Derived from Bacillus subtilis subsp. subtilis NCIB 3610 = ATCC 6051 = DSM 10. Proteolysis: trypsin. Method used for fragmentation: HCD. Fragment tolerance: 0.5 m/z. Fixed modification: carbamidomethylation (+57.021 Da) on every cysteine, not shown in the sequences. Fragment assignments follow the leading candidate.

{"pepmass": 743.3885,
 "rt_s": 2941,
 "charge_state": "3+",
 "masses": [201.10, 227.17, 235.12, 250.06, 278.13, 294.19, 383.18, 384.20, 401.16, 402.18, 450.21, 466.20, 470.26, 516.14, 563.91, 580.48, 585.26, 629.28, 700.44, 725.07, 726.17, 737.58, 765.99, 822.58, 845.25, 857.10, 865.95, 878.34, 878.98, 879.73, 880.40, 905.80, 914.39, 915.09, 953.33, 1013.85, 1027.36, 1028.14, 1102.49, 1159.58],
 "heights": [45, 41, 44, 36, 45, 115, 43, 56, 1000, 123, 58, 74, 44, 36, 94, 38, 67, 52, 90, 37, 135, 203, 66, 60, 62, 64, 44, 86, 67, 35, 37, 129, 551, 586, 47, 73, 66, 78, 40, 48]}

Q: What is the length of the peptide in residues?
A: Residue count: 19.

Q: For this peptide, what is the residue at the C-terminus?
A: The residue is arginine (R).

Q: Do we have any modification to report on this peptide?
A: No modifications to list.

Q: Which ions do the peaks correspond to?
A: y3 (401.16) | b16++ (914.39) | p-H2O+++ (737.58) | b16-H2O++ or b16-NH3++ (905.80) | y3 13C (402.18) | y10++ (563.91) | y18+++ (700.44) | b5 (585.26) | y13++ (765.99) | b15++ (857.10) | b7 (845.25) | y14++ (822.58) | b10 (1159.58) | b2 (201.10) | b4 (470.26) | y3-H2O (383.18) | b9 (1102.49) | b10++ (580.48) | y4 (516.14)

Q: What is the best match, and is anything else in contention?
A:
#1 EAIRDIFQEGVNALRDPER (almost certain, 99%)

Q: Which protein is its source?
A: Uncharacterized HTH-type transcriptional regulator YezE (yezE, Q7WY76), residues 82 to 100.